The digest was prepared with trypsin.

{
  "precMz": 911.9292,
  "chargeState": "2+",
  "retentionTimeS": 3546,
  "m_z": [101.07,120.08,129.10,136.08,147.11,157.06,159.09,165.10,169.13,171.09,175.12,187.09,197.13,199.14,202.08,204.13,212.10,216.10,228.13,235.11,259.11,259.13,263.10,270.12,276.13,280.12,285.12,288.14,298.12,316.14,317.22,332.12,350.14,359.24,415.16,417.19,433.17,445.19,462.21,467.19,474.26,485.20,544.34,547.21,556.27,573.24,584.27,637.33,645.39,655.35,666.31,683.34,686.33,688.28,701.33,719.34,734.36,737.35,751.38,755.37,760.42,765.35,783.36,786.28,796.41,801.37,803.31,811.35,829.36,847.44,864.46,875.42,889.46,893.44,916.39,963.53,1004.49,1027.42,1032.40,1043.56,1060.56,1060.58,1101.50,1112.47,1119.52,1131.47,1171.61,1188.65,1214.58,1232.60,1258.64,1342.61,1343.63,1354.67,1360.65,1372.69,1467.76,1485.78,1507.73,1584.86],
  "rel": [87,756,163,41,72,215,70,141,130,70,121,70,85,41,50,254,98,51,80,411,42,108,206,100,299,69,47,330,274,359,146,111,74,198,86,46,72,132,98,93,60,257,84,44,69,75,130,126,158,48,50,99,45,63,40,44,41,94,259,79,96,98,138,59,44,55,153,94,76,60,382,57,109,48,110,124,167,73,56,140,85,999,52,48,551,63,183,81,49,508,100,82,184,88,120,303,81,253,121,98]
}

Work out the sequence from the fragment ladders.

Precursor m/z 911.9292, charge 2+, neutral mass 1821.844 Da.

Stepping through the y ions from the C-terminus, beginning from water plus a proton (19.018):
y2 204.13: +185.11 = possibly G + K (order not shown)
y3 317.22: +113.09 = L/I
y5 544.34: +227.12 = possibly A + R, or L/I + N, or Q + V (order not shown)
y6 645.39: +101.05 = T
y7 760.42: +115.03 = D
y8 889.46: +129.04 = E
y9 1004.49: +115.03 = D
y10 1119.52: +115.03 = D
y11 1232.60: +113.08 = L/I
y12 1360.65: +128.05 = Q
y13 1507.73: +147.08 = F
Between the last y ion and the whole peptide (MH+): 315.12 = possibly E + W (order not shown)

Together the steps give <gap 315.12>FQLDDEDT<gap 227.12>L<gap 185.11>, with each open stretch written as its mass. Any L could be I.

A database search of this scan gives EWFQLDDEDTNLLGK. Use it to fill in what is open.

315.12 = EW (calculated 315.122)
227.12 = NL (calculated 227.127)
185.11 = GK (calculated 185.116)
Calculated mass 1821.842 Da; observed 1821.844 Da.

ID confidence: 0.99
Peak labels: y2 +GK at 204.13, y3 +L at 317.22, y5 +NL at 544.34, y6 +T at 645.39, y7 +D at 760.42, y8 +E at 889.46, y9 +D at 1004.49, y10 +D at 1119.52, y11 +L at 1232.60, y12 +Q at 1360.65, y13 +F at 1507.73, y10-H2O at 1101.50, y11-H2O at 1214.58, y12-NH3 at 1343.63, b2-H2O at 298.12, b3-H2O at 445.19, b4-H2O at 573.24, b5-H2O at 686.33, b7-H2O at 916.39, WFQ internal at 462.21, Q immonium at 101.07, F immonium at 120.08, W immonium at 159.09